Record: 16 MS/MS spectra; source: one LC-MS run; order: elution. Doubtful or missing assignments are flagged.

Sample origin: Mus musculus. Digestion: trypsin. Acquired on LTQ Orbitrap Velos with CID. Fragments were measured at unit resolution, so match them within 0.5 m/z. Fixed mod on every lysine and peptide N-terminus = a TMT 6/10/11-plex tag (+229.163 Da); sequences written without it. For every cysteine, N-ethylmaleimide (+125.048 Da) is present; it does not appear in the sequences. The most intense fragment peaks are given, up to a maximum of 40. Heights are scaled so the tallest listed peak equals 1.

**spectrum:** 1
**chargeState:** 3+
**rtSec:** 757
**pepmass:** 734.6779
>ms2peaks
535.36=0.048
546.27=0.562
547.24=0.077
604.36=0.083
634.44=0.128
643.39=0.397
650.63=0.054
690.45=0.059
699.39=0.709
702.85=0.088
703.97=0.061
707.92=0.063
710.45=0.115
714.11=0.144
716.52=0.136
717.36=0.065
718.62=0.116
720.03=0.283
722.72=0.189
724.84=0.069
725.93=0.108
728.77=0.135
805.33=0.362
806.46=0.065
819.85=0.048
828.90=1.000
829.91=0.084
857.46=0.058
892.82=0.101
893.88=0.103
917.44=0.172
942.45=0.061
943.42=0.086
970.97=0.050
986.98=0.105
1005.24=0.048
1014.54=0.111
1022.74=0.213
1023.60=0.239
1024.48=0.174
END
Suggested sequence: SVSTPSEAGSQDSGDGAVGSR + a sodium ion in place of a proton (+21.982 Da) (site open) (prob. 90%)
Source protein: Cytoplasmic dynein 1 intermediate chain 2 (Dync1i2, O88487)
Protein positions: 86-106
Precursor neutral mass: 2201.012 Da
Explained peaks:
* 546.27 = y6
* 547.24 = y6 isotope
* 604.36 = b4
* 634.44 = y14-H2O++
* 643.39 = y14++
* 690.45 = b12-H2O++
* 699.39 = b12++
* 707.92 = y15++
* 728.77 = precursor-H2O+++
* 805.33 = y9
* 806.46 = y9 isotope
* 819.85 = b15-H2O++
* 828.90 = b15++
* 857.46 = b16++
* 892.82 = b17++
* 893.88 = y19++
* 917.44 = b7
* 943.42 = y20++
* 970.97 = b19++
* 1014.54 = b20++

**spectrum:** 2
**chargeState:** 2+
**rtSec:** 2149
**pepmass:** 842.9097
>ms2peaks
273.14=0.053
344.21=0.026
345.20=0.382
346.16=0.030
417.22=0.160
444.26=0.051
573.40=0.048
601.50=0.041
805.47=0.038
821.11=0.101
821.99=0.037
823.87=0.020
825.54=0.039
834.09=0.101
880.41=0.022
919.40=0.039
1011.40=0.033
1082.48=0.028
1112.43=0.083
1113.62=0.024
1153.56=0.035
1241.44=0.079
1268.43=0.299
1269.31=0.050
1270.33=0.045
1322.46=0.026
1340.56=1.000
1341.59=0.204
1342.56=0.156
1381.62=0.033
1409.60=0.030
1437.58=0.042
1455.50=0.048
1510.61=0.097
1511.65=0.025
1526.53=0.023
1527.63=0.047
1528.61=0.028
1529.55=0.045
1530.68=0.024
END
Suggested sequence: N(+0.98)VETMNYADIER (prob. 95%)
Modified residues: deamidation on N1
Theoretical neutral mass: 1683.7977 Da
Cleavages seen: 11 of 11
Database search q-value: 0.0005
Source protein: Dihydrolipoyllysine-residue succinyltransferase component of 2-oxoglutarate dehydrogenase complex, mitochondrial (Dlst, Q9D2G2)
Protein positions: 335-346
Precursor neutral mass: 1683.805 Da
Explained peaks:
* 345.20 = b1
* 417.22 = y3
* 444.26 = b2
* 573.40 = b3
* 805.47 = b5
* 834.09 = precursor-H2O++
* 880.41 = y7
* 919.40 = b6
* 1011.40 = y8
* 1082.48 = b7
* 1112.43 = y9
* 1113.62 = y9 isotope
* 1153.56 = b8
* 1241.44 = y10
* 1268.43 = b9
* 1269.31 = b9 isotope
* 1340.56 = y11
* 1341.59 = y11 isotope
* 1381.62 = b10
* 1510.61 = b11
* 1511.65 = b11 isotope

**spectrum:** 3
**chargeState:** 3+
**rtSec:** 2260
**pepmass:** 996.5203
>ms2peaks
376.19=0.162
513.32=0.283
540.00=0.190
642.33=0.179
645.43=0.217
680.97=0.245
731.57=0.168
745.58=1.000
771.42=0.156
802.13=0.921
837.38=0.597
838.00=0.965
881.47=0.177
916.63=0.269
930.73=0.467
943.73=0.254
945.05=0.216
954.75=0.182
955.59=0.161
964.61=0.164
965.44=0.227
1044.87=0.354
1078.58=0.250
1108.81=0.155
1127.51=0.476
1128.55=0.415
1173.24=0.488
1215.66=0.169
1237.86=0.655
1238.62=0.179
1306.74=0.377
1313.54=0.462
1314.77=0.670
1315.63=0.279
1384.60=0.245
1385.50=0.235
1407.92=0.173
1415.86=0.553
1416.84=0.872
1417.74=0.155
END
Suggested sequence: EAQKYPNAELAWCQEEHK selected as M+1 (prob. 98%)
Modified residues: only the fixed ones
Theoretical neutral mass: 2985.5263 Da
Cleavages seen: 13 of 17
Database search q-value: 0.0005
Source protein: 2-oxoglutarate dehydrogenase complex component E1 (Ogdh, Q60597)
Protein positions: 944-961
Precursor neutral mass: 2986.539 Da (M+1 peak)
Explained peaks:
* 376.19 = y1
* 513.32 = y2
* 540.00 = b5++
* 642.33 = y3
* 645.43 = b7++
* 680.97 = b8++
* 745.58 = b9++
* 771.42 = y4
* 802.13 = b10++
* 837.38 = b11++
* 881.47 = y5-H2O
* 930.73 = b12++
* 954.75 = y13++
* 1044.87 = b13++
* 1078.58 = b5
* 1108.81 = b14++
* 1127.51 = y6
* 1128.55 = y6 isotope
* 1173.24 = b15++
* 1237.86 = b16++
* 1313.54 = y7
* 1314.77 = y17++
* 1384.60 = y8
* 1385.50 = y8 isotope

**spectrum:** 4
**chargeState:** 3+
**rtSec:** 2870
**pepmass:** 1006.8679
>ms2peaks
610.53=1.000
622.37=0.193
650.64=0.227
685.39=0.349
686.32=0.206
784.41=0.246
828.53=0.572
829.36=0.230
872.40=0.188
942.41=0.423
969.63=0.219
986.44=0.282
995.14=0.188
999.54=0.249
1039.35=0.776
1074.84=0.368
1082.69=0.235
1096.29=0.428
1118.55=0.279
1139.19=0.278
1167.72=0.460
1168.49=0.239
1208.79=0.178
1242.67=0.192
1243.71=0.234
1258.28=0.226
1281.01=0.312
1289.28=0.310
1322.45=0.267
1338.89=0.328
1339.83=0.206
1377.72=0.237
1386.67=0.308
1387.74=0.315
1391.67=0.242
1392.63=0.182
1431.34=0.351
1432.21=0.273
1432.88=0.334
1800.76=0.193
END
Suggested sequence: GNDGAVGAAGPP(+15.99)GPTGPTGPP(+15.99)GFPGAVGAK (prob. 20%) / GNDGAVGAAGP(+15.99)PGPTGPTGPP(+15.99)GFPGAVGAK (prob. 10%) / other (prob. 70%)
The doubt is over which residue is modified.
Precursor neutral mass: 3017.582 Da
Explained peaks (first sequence):
* 650.64 = y12++
* 828.53 = y7
* 829.36 = y7 isotope
* 942.41 = b9
* 999.54 = b10
* 1039.35 = y21++
* 1074.84 = y22++
* 1096.29 = b23++
* 1208.79 = b26++
* 1242.67 = y11
* 1258.28 = b27++
* 1322.45 = b29++

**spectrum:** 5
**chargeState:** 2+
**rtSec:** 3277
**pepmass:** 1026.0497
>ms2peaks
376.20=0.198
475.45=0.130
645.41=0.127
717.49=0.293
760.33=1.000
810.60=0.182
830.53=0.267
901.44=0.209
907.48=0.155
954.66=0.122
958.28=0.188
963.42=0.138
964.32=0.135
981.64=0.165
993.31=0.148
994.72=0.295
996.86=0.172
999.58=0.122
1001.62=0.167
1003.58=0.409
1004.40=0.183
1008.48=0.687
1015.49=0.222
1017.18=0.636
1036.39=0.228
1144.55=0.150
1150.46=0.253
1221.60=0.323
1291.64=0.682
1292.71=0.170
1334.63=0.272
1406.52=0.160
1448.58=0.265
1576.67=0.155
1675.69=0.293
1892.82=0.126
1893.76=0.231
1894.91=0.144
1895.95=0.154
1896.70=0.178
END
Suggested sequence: ASQQ(+0.98)DFENALNQVK (prob. 50%) / ASQ(+0.98)QDFENALNQVK (prob. 45%)
The doubt is over which residue is modified.
Source protein: Enoyl-CoA delta isomerase 2 (Eci2, Q9WUR2)
Protein positions: 36-49
Precursor neutral mass: 2050.085 Da
Explained peaks (first sequence):
* 376.20 = y1
* 475.45 = y2
* 645.41 = b4
* 717.49 = y4
* 760.33 = b5
* 830.53 = y5
* 901.44 = y6
* 907.48 = b6
* 1015.49 = y7
* 1017.18 = precursor-H2O++
* 1036.39 = b7
* 1144.55 = y8
* 1150.46 = b8
* 1221.60 = b9
* 1291.64 = y9
* 1292.71 = y9 isotope
* 1334.63 = b10
* 1406.52 = y10
* 1448.58 = b11
* 1576.67 = b12
* 1675.69 = b13

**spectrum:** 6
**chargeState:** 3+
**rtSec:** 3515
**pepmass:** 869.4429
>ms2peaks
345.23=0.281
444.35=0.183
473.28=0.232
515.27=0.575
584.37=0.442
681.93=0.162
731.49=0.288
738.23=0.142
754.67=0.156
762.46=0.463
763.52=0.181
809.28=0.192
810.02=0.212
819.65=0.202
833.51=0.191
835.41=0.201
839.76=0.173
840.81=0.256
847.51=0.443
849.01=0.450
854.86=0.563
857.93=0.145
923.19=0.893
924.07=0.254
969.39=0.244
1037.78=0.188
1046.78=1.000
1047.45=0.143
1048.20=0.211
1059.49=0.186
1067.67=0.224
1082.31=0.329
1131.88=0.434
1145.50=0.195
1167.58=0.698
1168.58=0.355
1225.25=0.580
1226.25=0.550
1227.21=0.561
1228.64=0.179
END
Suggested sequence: DVAPPMEEEIVPGNDTTSPK with a sodium ion in place of a proton (+21.982 Da); the site is not settled (prob. 90%)
Source protein: Microtubule-associated protein 4 (Map4, P27546)
Protein positions: 328-347
Precursor neutral mass: 2605.307 Da
Explained peaks:
* 345.23 = b1
* 444.35 = b2
* 473.28 = y2
* 515.27 = b3
* 584.37 = y9++ or a4
* 762.46 = y5
* 763.52 = y5 isotope
* 819.65 = y13++
* 854.86 = b14++
* 923.19 = b15++
* 969.39 = b7
* 1046.78 = y17++
* 1067.67 = b18++
* 1082.31 = y18++
* 1131.88 = y19++
* 1167.58 = y9
* 1168.58 = y9 isotope

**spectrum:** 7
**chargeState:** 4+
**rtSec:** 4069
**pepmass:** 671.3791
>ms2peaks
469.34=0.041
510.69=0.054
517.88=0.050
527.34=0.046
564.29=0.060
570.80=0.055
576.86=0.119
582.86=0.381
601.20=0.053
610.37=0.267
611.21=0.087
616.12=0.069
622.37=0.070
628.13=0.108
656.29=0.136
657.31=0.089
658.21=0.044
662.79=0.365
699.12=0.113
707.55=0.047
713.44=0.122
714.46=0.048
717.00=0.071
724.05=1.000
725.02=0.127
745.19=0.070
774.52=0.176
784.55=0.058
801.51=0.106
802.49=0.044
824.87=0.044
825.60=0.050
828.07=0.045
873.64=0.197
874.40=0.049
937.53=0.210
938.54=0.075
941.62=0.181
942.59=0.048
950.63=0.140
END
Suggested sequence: no reliable match
Precursor neutral mass: 2681.487 Da

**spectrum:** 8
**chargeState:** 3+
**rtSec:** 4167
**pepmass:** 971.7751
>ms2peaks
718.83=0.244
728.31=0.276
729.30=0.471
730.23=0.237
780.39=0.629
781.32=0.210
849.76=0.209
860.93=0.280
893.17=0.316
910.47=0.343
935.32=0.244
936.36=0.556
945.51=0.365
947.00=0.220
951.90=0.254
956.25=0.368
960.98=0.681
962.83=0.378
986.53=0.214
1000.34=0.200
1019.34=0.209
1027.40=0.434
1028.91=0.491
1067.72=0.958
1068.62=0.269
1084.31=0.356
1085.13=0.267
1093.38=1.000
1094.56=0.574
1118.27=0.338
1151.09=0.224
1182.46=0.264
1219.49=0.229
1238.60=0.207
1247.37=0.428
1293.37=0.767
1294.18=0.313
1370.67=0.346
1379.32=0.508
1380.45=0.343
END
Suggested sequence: VGCDESPSPSEQQVAQDTEEVFR with a sodium ion in place of a proton (+21.982 Da) (unlocalised) (prob. 40%) / other (prob. 60%)
Precursor neutral mass: 2912.303 Da
Explained peaks:
* 729.30 = b4
* 730.23 = b4 isotope
* 780.39 = y6
* 781.32 = y6 isotope
* 860.93 = b13++
* 893.17 = y15++
* 910.47 = b14++
* 936.36 = y16++
* 945.51 = b6
* 1028.91 = y18++
* 1067.72 = b17++
* 1093.38 = y19++
* 1118.27 = b18++
* 1182.46 = b19++
* 1247.37 = b20++
* 1293.37 = y22++

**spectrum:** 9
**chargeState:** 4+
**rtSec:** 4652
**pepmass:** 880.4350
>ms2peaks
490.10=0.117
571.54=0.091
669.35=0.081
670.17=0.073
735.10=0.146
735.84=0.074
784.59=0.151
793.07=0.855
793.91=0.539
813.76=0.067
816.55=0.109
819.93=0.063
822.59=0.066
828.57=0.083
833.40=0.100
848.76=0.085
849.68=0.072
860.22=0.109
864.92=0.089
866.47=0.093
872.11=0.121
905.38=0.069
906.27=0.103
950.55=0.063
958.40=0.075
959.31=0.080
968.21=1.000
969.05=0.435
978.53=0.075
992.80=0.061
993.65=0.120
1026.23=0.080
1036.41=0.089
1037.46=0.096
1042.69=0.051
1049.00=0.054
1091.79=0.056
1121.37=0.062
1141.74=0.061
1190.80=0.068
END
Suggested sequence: YKVEYPVMYSTDPE(+14.02)NGHMFNCIQR (prob. 80%) / other (prob. 20%)
Precursor neutral mass: 3517.711 Da
Explained peaks:
* 490.10 = b4++
* 571.54 = b5++
* 669.35 = b7++
* 735.10 = b8++
* 793.07 = y12++
* 816.55 = b9++
* 828.57 = b17+++
* 860.22 = b10++
* 872.11 = b18+++
* 905.38 = y6
* 959.31 = b20+++ or b12-H2O++
* 968.21 = b12++
* 978.53 = b4
* 1026.23 = y16++
* 1036.41 = y7
* 1091.79 = y17++
* 1141.74 = b5

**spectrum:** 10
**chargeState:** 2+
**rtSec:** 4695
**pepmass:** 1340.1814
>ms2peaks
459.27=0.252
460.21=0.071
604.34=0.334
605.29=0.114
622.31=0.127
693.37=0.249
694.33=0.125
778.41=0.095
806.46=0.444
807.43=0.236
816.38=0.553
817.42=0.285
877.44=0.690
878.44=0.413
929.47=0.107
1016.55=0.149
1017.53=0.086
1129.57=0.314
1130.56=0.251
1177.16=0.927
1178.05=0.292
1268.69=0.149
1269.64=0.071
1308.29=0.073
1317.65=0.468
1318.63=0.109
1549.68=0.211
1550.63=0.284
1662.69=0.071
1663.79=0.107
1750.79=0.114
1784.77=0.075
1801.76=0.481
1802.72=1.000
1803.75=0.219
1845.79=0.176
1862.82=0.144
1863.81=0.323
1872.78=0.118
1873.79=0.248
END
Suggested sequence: GGDYALAPGSQTSDLSLPDCK selected as M+1 (prob. 99%)
Modified residues: only the fixed ones
Theoretical neutral mass: 2677.3311 Da
Cleavages seen: 10 of 20
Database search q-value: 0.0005
Precursor neutral mass: 2678.348 Da (M+1 peak)
Explained peaks:
* 459.27 = b3
* 460.21 = b3 isotope
* 604.34 = y2
* 605.29 = y2 isotope
* 622.31 = b4
* 693.37 = b5
* 694.33 = b5 isotope
* 778.41 = a6
* 806.46 = b6
* 807.43 = b6 isotope
* 816.38 = y4
* 817.42 = y4 isotope
* 877.44 = b7
* 878.44 = b7 isotope
* 929.47 = y5
* 1016.55 = y6
* 1017.53 = y6 isotope
* 1129.57 = y7
* 1130.56 = y7 isotope
* 1549.68 = b14
* 1662.69 = b15
* 1784.77 = y14-NH3
* 1801.76 = y14
* 1845.79 = b17-NH3
* 1862.82 = b17
* 1872.78 = y15

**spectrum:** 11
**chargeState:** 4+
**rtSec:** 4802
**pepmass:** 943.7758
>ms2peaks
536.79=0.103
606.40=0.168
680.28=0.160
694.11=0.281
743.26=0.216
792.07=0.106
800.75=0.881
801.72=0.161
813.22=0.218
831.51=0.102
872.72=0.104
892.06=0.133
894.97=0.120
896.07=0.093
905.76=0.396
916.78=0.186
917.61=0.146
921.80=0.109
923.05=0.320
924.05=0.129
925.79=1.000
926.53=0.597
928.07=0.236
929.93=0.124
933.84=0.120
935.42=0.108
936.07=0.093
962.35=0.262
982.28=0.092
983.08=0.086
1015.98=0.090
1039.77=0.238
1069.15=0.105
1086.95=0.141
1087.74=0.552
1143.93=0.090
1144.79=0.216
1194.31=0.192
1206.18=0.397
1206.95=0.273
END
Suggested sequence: D(-18.01)SENKGPAFVNPLIPENKEEEELFK (prob. 20%) / DS(-18.01)ENKGPAFVNPLIPENKEEEELFK (prob. 10%) / DSE(-18.01)NKGPAFVNPLIPENKEEEELFK (prob. 10%) / other (prob. 60%)
The doubt is over which residue is modified.
Precursor neutral mass: 3771.074 Da
Explained peaks (first sequence):
* 694.11 = b9++
* 800.75 = b11++
* 905.76 = b13++
* 925.79 = y11++
* 962.35 = b14++
* 982.28 = y12++

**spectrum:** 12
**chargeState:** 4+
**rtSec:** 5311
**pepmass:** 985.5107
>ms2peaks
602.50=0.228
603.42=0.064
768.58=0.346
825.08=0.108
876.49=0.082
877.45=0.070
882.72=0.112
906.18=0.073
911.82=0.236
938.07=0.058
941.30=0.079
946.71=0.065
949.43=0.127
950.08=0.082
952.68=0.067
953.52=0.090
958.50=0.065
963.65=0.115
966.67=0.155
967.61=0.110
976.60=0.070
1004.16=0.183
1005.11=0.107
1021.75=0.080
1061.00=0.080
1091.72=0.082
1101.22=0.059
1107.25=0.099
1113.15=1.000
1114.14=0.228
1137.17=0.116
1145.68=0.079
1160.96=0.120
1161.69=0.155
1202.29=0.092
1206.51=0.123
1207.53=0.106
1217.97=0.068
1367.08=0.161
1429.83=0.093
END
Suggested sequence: GQYQGLSQDPNSLSNLDQDLPN(+0.98)NMIHQVP(+15.99)IK (prob. 55%) / GQYQGLSQDPNSLSN(+0.98)LDQDLPNNM(+15.99)IHQVPIK (prob. 5%) / GQYQGLSQDPNSLSNLDQ(+0.98)DLPNNM(+15.99)IHQVPIK (prob. 5%) / other (prob. 35%)
The doubt is over which residue is modified.
Precursor neutral mass: 3938.014 Da
Explained peaks (first sequence):
* 602.50 = y3
* 603.42 = y3 isotope
* 876.49 = b6
* 946.71 = b7-NH3
* 963.65 = b7
* 966.67 = y6 or b16++
* 1061.00 = y16++
* 1091.72 = b8
* 1145.68 = b19++
* 1161.69 = y18++
* 1202.29 = b20++
* 1206.51 = b9
* 1207.53 = b9 isotope

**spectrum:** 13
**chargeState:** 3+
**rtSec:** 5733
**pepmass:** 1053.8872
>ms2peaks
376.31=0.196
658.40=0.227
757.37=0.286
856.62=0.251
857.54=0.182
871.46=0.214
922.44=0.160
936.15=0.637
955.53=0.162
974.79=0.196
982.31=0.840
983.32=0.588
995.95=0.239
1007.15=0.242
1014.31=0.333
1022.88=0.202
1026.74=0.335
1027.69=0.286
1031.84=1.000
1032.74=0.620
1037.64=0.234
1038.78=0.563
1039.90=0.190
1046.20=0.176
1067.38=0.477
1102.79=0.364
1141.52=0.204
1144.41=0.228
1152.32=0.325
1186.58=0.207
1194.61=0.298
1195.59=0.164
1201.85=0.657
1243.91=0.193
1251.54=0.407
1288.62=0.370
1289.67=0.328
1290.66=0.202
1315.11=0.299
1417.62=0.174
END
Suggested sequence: VSDAISTQYPVVDHEFDAVVVGAGGAGLR selected as M+1 (prob. 30%) / VSDAISTQ(+0.98)YPVVDHEFDAVVVGAGGAGLR (prob. 10%) / other (prob. 60%)
Precursor neutral mass: 3158.640 Da (M+1 peak)
Explained peaks (first sequence):
* 658.40 = y8
* 757.37 = y9
* 856.62 = y10
* 871.46 = b14++
* 936.15 = b15++
* 955.53 = y11
* 1026.74 = y12
* 1031.84 = b8
* 1032.74 = b8 isotope
* 1067.38 = b17++
* 1102.79 = b18++
* 1141.52 = y13
* 1152.32 = b19++
* 1194.61 = b9
* 1195.59 = b9 isotope
* 1201.85 = b20++
* 1251.54 = b21++
* 1288.62 = y14
* 1289.67 = y14 isotope
* 1315.11 = b23++ or y26++
* 1417.62 = y15

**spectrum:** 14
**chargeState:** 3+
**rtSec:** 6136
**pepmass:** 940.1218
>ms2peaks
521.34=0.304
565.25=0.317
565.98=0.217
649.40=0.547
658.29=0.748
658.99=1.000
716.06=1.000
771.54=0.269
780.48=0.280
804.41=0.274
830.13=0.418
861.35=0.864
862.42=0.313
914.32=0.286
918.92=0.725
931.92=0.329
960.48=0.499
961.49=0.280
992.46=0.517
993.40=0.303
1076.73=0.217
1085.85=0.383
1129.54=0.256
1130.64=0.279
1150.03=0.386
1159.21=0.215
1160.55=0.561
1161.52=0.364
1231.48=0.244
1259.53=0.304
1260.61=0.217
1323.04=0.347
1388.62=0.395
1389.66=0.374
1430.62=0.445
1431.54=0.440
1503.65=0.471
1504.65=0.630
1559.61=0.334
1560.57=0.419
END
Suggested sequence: QYPWGVAEVEN(+0.98)GEHCDFTILR (prob. 95%)
Modified residues: deamidation on N11
Theoretical neutral mass: 2817.3271 Da
Cleavages seen: 15 of 20
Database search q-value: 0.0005
Source protein: Septin-7 (Septin7, O55131)
Protein positions: 265-285
Precursor neutral mass: 2817.344 Da
Explained peaks:
* 521.34 = b2
* 565.25 = y8++
* 649.40 = y5
* 658.29 = y10++
* 716.06 = y11++
* 780.48 = y12++
* 804.41 = b4
* 830.13 = y13++
* 861.35 = b5
* 862.42 = b5 isotope
* 914.32 = b14++
* 960.48 = b6
* 961.49 = b6 isotope
* 992.46 = y7
* 993.40 = y7 isotope
* 1076.73 = b16-H2O++ or b16-NH3++
* 1085.85 = b16++
* 1129.54 = y8
* 1159.21 = b17++
* 1160.55 = b8
* 1161.52 = b8 isotope
* 1231.48 = y20++
* 1259.53 = b9
* 1260.61 = b9 isotope
* 1323.04 = b20++
* 1388.62 = b10
* 1389.66 = b10 isotope
* 1430.62 = y11
* 1431.54 = y11 isotope
* 1503.65 = b11
* 1559.61 = y12
* 1560.57 = b12

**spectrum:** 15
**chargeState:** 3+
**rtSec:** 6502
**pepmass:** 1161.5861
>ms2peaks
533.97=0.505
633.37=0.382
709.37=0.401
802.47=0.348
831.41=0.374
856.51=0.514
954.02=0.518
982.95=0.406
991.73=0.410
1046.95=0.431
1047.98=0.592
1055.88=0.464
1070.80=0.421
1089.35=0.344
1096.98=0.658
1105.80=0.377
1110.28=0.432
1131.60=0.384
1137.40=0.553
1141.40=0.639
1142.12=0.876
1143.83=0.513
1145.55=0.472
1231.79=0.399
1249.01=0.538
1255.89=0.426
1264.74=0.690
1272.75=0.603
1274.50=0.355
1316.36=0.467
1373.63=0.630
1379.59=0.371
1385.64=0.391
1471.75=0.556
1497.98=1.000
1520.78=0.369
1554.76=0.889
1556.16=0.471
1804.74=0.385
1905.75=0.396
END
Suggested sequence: LNDHFPLVVWQTGSGTQTNMN(-17.03)VNEVISNR (prob. 20%) / LNDHFPLVVWQTGSGTQTN(-17.03)MNVNEVISNR (prob. 15%) / other (prob. 65%)
The doubt is over which residue is modified.
Precursor neutral mass: 3481.736 Da
Explained peaks (first sequence):
* 533.97 = b7++
* 709.37 = b4
* 831.41 = y7
* 856.51 = b5
* 991.73 = b16++
* 1055.88 = b17++
* 1110.28 = y20++
* 1264.74 = b9
* 1272.75 = y11
* 1373.63 = y12
* 1497.98 = b25++
* 1554.76 = b26++

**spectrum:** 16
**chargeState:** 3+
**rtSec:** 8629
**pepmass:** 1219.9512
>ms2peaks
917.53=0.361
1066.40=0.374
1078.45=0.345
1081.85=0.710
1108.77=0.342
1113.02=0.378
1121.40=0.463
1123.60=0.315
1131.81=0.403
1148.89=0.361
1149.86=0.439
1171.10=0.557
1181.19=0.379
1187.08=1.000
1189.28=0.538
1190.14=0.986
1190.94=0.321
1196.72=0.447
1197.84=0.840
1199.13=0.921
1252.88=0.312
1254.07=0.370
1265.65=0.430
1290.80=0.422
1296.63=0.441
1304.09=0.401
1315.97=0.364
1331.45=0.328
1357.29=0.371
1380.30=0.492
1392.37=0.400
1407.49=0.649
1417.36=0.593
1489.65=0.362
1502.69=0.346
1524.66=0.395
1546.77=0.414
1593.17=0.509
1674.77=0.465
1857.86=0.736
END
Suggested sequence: VLAHYPQNIEWNPFDQDAVNMLCMPK selected as M+1 (prob. 40%) / other (prob. 60%)
Precursor neutral mass: 3656.832 Da (M+1 peak)
Explained peaks:
* 1148.89 = b17++
* 1196.72 = y17++
* 1265.65 = b9
* 1593.17 = b24++